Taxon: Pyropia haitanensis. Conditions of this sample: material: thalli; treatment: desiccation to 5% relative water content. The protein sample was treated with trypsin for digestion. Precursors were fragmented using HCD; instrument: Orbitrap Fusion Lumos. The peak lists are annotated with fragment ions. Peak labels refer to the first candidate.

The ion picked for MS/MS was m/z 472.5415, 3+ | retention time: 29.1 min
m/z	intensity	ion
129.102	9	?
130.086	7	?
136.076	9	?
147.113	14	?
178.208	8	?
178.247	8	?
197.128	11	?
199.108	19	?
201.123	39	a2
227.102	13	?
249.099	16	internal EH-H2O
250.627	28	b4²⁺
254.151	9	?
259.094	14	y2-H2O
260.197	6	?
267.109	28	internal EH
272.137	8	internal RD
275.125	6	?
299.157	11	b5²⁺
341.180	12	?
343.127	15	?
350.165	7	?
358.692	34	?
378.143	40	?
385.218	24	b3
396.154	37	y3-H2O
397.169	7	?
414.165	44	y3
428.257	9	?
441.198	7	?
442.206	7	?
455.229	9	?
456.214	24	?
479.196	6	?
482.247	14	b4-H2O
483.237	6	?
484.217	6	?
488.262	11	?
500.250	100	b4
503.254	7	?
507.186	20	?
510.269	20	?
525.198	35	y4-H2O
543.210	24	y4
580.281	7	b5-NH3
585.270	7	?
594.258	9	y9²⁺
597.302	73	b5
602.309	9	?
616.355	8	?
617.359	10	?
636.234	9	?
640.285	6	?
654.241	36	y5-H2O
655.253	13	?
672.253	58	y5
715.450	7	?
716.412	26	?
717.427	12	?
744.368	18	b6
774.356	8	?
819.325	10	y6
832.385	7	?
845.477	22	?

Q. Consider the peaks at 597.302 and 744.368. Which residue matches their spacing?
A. Gap of 147.066 observed, consistent with residue mass 147.068 for phenylalanine (F).

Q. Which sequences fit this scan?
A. DLRDPFEEHEE, probability 99%

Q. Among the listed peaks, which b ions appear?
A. b3, b4, b5 and b6.

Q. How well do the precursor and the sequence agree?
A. m/z (calc) = 472.5406; error = +1.8 ppm.

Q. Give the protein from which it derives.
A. Protein PsbN (psbN, Q1XDG2, Pyropia yezoensis), residues 33 to 43.

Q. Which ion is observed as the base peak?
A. The ion b4 accounts for m/z 500.250: the first 4 residues (DLRD), charge 1+.